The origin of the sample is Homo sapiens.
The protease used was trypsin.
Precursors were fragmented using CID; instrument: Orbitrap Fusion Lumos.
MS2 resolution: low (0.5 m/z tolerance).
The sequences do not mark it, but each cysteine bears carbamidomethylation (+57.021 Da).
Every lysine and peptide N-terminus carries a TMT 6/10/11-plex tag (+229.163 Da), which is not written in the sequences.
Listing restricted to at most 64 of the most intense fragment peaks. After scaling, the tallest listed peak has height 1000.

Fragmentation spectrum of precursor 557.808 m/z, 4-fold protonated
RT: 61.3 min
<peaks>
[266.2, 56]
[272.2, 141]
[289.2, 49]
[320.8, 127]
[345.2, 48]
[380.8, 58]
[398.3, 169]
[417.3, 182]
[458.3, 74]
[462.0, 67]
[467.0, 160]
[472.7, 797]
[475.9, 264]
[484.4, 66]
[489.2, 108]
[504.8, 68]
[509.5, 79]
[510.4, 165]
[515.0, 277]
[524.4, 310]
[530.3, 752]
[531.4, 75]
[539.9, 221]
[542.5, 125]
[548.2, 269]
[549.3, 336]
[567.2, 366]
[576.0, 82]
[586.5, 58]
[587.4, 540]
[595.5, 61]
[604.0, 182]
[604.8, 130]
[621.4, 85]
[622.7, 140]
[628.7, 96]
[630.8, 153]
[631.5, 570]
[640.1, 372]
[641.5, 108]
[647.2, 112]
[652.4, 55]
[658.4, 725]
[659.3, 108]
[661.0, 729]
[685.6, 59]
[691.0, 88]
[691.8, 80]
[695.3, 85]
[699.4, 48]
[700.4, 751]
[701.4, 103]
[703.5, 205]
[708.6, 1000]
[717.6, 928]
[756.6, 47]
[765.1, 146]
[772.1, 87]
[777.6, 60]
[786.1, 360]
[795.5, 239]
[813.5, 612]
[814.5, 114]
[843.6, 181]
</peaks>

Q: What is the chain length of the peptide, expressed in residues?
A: Residue count: 16.

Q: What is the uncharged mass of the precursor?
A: Evaluating 4 × (m/z − 1.00728) gives 2227.203 Da.

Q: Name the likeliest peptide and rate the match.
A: DLEILHQQNIHQLQNR
Match probability: 99%

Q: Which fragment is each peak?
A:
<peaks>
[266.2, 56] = n/a
[272.2, 141] = y2-NH3
[289.2, 49] = y2
[320.8, 127] = n/a
[345.2, 48] = b1
[380.8, 58] = n/a
[398.3, 169] = n/a
[417.3, 182] = y3
[458.3, 74] = b2
[462.0, 67] = n/a
[467.0, 160] = n/a
[472.7, 797] = y11+++
[475.9, 264] = b6++
[484.4, 66] = n/a
[489.2, 108] = n/a
[504.8, 68] = n/a
[509.5, 79] = n/a
[510.4, 165] = n/a
[515.0, 277] = n/a
[524.4, 310] = b11+++
[530.3, 752] = y4
[531.4, 75] = y4 iso1
[539.9, 221] = b7++
[542.5, 125] = n/a
[548.2, 269] = n/a
[549.3, 336] = n/a
[567.2, 366] = b12+++
[576.0, 82] = y9++
[586.5, 58] = n/a
[587.4, 540] = b3
[595.5, 61] = n/a
[604.0, 182] = b8++
[604.8, 130] = n/a
[621.4, 85] = n/a
[622.7, 140] = n/a
[628.7, 96] = n/a
[630.8, 153] = n/a
[631.5, 570] = n/a
[640.1, 372] = y10++
[641.5, 108] = n/a
[647.2, 112] = n/a
[652.4, 55] = n/a
[658.4, 725] = y5
[659.3, 108] = y5 iso1
[661.0, 729] = b9++
[685.6, 59] = n/a
[691.0, 88] = n/a
[691.8, 80] = n/a
[695.3, 85] = n/a
[699.4, 48] = n/a
[700.4, 751] = b4
[701.4, 103] = b4 iso1
[703.5, 205] = n/a
[708.6, 1000] = y11++
[717.6, 928] = b10++
[756.6, 47] = n/a
[765.1, 146] = y12++
[772.1, 87] = n/a
[777.6, 60] = n/a
[786.1, 360] = b11++
[795.5, 239] = y6
[813.5, 612] = b5
[814.5, 114] = b5 iso1
[843.6, 181] = n/a
</peaks>

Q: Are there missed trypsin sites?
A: No, none.